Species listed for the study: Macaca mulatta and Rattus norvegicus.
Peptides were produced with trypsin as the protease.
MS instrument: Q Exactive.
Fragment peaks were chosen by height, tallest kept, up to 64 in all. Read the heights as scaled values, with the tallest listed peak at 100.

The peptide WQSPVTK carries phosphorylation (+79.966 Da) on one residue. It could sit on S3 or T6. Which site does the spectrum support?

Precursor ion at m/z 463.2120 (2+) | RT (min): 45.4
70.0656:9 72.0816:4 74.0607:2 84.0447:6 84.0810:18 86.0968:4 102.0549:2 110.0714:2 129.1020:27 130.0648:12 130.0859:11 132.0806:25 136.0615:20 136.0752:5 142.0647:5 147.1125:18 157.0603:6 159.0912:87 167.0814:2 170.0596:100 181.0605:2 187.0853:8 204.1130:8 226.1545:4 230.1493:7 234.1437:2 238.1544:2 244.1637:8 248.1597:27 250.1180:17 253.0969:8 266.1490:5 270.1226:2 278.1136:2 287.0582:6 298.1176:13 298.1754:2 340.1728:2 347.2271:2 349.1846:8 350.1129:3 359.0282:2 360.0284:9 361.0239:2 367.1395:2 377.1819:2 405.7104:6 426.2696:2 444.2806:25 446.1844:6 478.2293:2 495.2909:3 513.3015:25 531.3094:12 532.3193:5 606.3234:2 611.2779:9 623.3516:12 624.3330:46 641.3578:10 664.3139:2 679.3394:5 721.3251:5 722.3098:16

The modification sits at S3, so the peptide is WQS[Phospho]PVTK. y2 at 248.1597, y3 at 347.2271 and y4 at 444.2806: consistent with S3, not with T6.

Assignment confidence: almost certain
Peak annotations: 70.0656 (Imm-P); 72.0816 (Imm-V); 74.0607 (Imm-T); 84.0447 (Imm-Q-NH3); 84.0810 (Imm-K-NH3); 129.1020 (y1-H2O); 130.0859 (y1-NH3); 147.1125 (y1); 159.0912 (Imm-W); 230.1493 (y2-H2O); 248.1597 (y2); 298.1176 (b2-NH3); 298.1754 (internal PVT); 347.2271 (y3); 426.2696 (y4-H2O); 444.2806 (y4); 513.3015 (y5-H3PO4); 611.2779 (y5); 641.3578 (y6-H3PO4); 721.3251 (y6-H2O); 722.3098 (y6-NH3)